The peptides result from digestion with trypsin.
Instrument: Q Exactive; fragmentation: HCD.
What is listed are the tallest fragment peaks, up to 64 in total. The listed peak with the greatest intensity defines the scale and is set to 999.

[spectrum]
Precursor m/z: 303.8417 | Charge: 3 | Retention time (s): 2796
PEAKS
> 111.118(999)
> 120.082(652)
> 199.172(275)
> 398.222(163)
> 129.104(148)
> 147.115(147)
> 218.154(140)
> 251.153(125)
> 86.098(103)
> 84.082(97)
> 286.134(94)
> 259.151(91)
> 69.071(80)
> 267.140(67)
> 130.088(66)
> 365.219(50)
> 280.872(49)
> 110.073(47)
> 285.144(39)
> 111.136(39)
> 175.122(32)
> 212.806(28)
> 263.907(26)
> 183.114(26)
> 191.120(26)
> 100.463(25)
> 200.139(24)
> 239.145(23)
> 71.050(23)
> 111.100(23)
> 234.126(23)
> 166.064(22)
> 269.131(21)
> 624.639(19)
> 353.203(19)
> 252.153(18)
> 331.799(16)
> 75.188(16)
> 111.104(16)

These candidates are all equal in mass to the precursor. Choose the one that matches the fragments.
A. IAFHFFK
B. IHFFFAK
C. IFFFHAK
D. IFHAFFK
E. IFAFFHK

B, i.e. IHFFFAK. Matched b and y ions stand at 1 for A, 6 for B, 2 for C, 2 for D and 1 for E.

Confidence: 98%
Explained peaks: 84.082 (Imm-K-NH3); 86.098 (Imm-L/I); 110.073 (Imm-H); 120.082 (Imm-F); 129.104 (y1-H2O); 130.088 (y1-NH3); 147.115 (y1); 183.114 (y3^2+); 218.154 (y2); 251.153 (b2); 365.219 (y3); 398.222 (b3)